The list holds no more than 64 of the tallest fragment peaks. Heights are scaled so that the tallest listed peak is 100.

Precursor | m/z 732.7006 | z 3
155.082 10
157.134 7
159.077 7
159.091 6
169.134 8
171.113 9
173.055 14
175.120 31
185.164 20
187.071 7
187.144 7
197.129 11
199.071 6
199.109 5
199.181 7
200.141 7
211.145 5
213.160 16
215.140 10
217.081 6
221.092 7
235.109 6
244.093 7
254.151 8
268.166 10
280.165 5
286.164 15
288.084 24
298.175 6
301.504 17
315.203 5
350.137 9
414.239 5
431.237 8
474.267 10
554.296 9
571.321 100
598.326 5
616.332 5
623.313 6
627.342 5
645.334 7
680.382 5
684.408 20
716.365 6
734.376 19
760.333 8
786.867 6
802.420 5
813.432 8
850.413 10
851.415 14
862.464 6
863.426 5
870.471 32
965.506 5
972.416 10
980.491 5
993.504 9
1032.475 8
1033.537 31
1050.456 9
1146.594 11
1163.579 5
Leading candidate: DGDFDTASKLLYGEIPGLER, confident
Mods: none; Chemical formula: C97H150N24O34; Precursor error: +2.4 ppm; Bonds covered: 10 of 19; Organism: Streptomyces peucetius
Fragment annotation: 175.120 is y1 +R, 474.267 is y4 +GLE, 571.321 is y5 +P, 286.164 is y5²⁺, 684.408 is y6 +I, 813.432 is y7 +E, 870.471 is y8 +G, 1033.537 is y9 +Y, 1146.594 is y10 +L, 173.055 is b2 +DG, 288.084 is b3 +D, 1050.456 is b10, 1163.579 is b11 +L, 554.296 is y5-NH3, 1032.475 is b10-H2O, 155.082 is int PG, 159.077 is int AS, 171.113 is int GL, 187.071 is int GE, 199.071 is int DT-H2O, 211.145 is int IP, 217.081 is int DT, 221.092 is int YG, 268.166 is int IPG, 350.137 is int YGE

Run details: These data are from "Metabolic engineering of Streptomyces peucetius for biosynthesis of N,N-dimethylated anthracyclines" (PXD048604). The material is from Streptomyces peucetius subsp. caesius. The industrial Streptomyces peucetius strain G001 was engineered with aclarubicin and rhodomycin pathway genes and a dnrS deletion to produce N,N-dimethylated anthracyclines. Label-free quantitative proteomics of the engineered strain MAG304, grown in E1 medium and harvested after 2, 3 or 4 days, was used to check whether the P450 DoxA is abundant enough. Proteolytic enzyme: trypsin. Recorded with HCD fragmentation (instrument: Q Exactive HF).